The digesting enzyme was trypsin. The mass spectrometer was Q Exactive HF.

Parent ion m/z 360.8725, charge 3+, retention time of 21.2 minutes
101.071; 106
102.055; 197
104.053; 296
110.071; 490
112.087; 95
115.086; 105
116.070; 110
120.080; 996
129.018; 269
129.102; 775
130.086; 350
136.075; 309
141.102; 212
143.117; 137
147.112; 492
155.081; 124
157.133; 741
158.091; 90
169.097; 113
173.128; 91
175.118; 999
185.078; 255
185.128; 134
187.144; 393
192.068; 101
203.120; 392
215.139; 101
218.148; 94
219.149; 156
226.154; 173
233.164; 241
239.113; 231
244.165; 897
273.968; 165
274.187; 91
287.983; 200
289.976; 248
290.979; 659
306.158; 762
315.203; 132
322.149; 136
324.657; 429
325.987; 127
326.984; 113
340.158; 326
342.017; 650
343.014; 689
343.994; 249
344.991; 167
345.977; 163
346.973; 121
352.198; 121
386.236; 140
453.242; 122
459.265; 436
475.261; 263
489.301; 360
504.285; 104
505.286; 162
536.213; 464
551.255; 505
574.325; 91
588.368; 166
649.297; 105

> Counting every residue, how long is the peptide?
The peptide is 10 residues long.

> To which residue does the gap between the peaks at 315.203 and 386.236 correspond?
The gap equals 71.033 and corresponds to alanine (A), which has a residue mass of 71.037.

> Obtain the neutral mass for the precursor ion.
It comes to 1079.596 Da, via (m/z − 1.00728) × 3.

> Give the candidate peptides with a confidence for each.
TTHILEAAPK
Assignment confidence: 99%

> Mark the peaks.
ion	m/z
imm. E	102.06
imm. H	110.07
y1-H2O+	129.10
y1-NH3+	130.09
y1+	147.11
y2-H2O+	226.15
y2+	244.17
y3+	315.20
b3-H2O+	322.15
b3+	340.16
y4+	386.24
b4+	453.24

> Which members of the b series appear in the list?
b3 and b4.

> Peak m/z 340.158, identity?
Peak m/z 340.158 -> b3+: the first 3 residues (TTH), charge 1+.

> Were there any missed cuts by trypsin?
Count: 0.